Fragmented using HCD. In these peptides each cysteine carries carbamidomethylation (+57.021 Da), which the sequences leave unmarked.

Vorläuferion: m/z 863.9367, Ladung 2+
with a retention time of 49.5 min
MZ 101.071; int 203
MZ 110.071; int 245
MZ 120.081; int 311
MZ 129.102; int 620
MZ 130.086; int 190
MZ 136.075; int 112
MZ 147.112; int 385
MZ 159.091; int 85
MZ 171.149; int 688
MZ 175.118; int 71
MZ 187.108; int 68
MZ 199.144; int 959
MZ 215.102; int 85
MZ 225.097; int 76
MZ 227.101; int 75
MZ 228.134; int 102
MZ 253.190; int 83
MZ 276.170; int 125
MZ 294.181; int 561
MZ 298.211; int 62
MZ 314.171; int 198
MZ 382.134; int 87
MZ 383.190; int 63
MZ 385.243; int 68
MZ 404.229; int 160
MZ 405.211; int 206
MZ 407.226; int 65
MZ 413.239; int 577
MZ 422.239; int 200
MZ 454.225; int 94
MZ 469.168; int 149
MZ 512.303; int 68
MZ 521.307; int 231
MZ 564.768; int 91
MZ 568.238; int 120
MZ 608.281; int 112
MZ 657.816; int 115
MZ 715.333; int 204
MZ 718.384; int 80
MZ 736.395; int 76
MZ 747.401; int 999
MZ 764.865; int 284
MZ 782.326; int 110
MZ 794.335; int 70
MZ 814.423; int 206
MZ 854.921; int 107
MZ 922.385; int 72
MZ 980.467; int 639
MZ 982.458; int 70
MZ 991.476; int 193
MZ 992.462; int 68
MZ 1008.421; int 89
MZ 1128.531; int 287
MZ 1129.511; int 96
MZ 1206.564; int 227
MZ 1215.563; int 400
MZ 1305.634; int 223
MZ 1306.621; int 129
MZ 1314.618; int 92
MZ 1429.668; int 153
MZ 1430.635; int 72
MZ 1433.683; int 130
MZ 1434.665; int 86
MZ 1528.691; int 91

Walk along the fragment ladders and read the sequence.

The neutral mass calculated from the precursor m/z 863.9367 and charge 2+ is 1725.859 Da.

y series from the C-terminal end, starting value H2O + H+ (19.018):
y1 147.112: +128.094 = K
y2 294.181: +147.069 = F
y3 422.239: +128.058 = Q
y4 521.307: +99.068 = V
y6 747.401: +226.094 = a gap consistent with E + P
y8 991.476: +244.075 = a gap consistent with D + E, or M(+15.99) + P
y9 1128.531: +137.055 = H
y10 1215.563: +87.032 = S
y11 1314.618: +99.055 = V
Subtract the last y ion from the whole peptide (MH+): 412.25 = a stretch of undetermined residues

The b ions, taken from the N-terminus, build up from a proton (1.007):
b2 199.144: +198.137 = tentatively V + V
b3 298.211: +99.067 = V
b4 413.239: +115.028 = D
b5 512.303: +99.064 = V
b7 736.395: +224.092 = a gap consistent with H + S
b9 980.467: +244.072 = a gap consistent with D + E, or M(+15.99) + P
b11 1206.564: +226.097 = a gap consistent with E + P
b12 1305.634: +99.070 = V
b13 1433.683: +128.049 = Q
How far from the last b ion to MH+ minus water? 275.17 = a gap consistent with F + K

From these steps alone: {198.137}VDVSH{244.072}{226.097}VQFK.

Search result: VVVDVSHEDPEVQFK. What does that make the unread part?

198.137 Da is VV, whose residues add up to 198.137.
244.072 Da is ED, whose residues add up to 244.070.
226.097 Da is PE, whose residues add up to 226.095.
Peptide mass: 1725.857 Da (calculated).

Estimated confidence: very high
Assignments: 747.401 (y6), 199.144 (b2), 171.149 (a2), 980.467 (b9), 129.102 (y1-H2O), 413.239 (b4), 294.181 (y2), 1215.563 (y10), 147.112 (y1), 120.081 (immonium F), 1128.531 (y9), 764.865 (y13^2), 110.071 (immonium H), 521.307 (y4), 1206.564 (b11), 1305.634 (b12), 405.211 (y3-NH3), 715.333 (y12^2), 101.071 (immonium Q), 422.239 (y3), 314.171 (int(VVD)), 991.476 (y8), 130.086 (y1-NH3), 404.229 (y3-H2O), 1429.668 (y12), 469.168 (int(SHED)), 1433.683 (b13), 276.170 (y2-H2O), 657.816 (y11^2), 608.281 (y10^2), 854.921 (precursor-H2O^2), 228.134 (int(VQ)), 454.225 (int(PEVQ)), 1314.618 (y11), 564.768 (y9^2), 382.134 (int(HED)), 215.102 (int(VD)), 718.384 (b7-H2O), 736.395 (b7), 225.097 (int(SH)), 227.101 (int(PE)), 385.243 (a4), 187.108 (int(VS)), 512.303 (b5), 298.211 (b3)